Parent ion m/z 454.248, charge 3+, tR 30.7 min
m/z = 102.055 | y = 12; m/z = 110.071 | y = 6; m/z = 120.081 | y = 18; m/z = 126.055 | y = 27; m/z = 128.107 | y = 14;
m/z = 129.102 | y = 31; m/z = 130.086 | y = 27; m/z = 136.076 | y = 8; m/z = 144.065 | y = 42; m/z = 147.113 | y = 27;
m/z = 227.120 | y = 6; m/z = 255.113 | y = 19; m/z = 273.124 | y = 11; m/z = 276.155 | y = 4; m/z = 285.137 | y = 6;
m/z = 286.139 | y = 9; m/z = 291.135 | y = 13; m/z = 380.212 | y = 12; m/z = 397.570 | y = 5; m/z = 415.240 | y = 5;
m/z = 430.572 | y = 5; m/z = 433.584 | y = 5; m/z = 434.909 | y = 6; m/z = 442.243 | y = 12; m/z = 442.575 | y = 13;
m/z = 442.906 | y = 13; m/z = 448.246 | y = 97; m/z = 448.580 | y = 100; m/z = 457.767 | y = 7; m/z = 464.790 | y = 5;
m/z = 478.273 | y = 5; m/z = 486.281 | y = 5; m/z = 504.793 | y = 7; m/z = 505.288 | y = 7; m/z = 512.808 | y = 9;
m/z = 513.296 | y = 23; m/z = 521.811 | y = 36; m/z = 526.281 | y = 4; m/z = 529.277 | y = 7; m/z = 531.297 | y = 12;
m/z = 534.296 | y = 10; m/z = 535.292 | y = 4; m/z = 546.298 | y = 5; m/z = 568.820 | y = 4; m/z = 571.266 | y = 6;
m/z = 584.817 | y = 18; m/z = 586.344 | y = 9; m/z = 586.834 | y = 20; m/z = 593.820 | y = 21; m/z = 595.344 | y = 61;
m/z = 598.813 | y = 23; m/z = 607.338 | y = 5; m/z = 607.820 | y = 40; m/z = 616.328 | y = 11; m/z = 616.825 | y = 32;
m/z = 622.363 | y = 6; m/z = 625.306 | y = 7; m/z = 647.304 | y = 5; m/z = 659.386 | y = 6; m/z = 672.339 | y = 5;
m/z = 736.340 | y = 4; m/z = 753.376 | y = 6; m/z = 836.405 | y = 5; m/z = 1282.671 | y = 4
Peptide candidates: {"(ac)-EFNRLIRNEK": 0.99}
Molecular formula: C59H97N19O18 | Calculated monoisotopic mass: 1359.7259 Da | Intensity explained: 65% | Bond coverage: 8 of 9 | Protein match: Plasma membrane calcium-transporting ATPase 4 (ATP2B4, P23634) | Protein positions: 726-735 | Observed mass: 1359.722 Da | Order not shown by the fragments: R4-L5
Labelled peaks:
m/z 102.06: imm(E)
m/z 120.08: imm(F)
m/z 129.10: y1-H2O+
m/z 130.09: y1-NH3+
m/z 144.07: a1+
m/z 147.11: y1+
m/z 276.16: y2+
m/z 286.14: b4-H2O++
m/z 291.14: a2+
m/z 448.25: precursor-H2O+++
m/z 448.58: precursor-NH3+++
m/z 464.79: y7++
m/z 486.28: b7++
m/z 512.81: y8-H2O++
m/z 513.30: y8-NH3++
m/z 521.81: y8++
m/z 529.28: y4-NH3+
m/z 534.30: b8-H2O++
m/z 546.30: y4+
m/z 571.27: b4-H2O+
m/z 586.34: y9-H2O++
m/z 586.83: y9-NH3++
m/z 595.34: y9++
m/z 598.81: b9-H2O++
m/z 607.82: b9++
m/z 659.39: y5+

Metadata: The sample was taken from Homo sapiens. Proteins were digested with trypsin. Fragment ions were generated by HCD.